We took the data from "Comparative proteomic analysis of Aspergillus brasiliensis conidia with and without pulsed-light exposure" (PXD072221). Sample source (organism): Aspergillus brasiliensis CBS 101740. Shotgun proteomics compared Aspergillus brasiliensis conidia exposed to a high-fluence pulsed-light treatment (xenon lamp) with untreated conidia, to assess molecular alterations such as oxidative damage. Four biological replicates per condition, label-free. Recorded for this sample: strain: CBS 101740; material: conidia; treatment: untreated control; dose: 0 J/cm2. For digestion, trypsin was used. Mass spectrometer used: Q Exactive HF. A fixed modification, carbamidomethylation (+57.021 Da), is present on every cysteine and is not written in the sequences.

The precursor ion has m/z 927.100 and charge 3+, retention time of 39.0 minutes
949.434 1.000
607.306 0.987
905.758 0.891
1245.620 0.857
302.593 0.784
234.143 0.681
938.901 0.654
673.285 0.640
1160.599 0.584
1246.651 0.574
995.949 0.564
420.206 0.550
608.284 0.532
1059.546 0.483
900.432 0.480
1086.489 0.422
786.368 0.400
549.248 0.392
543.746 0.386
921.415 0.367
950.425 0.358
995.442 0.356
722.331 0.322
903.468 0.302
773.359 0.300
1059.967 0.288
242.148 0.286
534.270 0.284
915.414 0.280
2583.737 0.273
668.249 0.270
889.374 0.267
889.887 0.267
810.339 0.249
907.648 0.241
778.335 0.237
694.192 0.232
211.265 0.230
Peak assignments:
234.143  y2 +SK
420.206  y4 +GE
549.248  y5 +E
903.468  y8 +IQL
1059.546  y10 +GV
1160.599  y11 +T
673.285  b6
786.368  b7 +L
949.434  b8 +Y
1086.489  b9 +H
543.746  b9^2+
810.339  b13^2+
889.374  b15^2+ +TG
938.901  b16^2+ +V
995.442  b17^2+ +I
773.359  y7-NH3
905.758  precursor-CH4SO^3+
921.415  precursor-NH3^3+
242.148  int. IQ
995.949  b17^2+ isotope
First choice: TREGNDLYHEM[Oxidation]QETGVIQLEGESK [firm, 99%]
Mods: oxidation on M11; Chemical formula: C115H183N33O45S; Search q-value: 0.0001; Source protein: ATP synthase subunit beta (ASPBRDRAFT_228390, A0A1L9UZR1); Residues: 228-251; Taxon: Aspergillus brasiliensis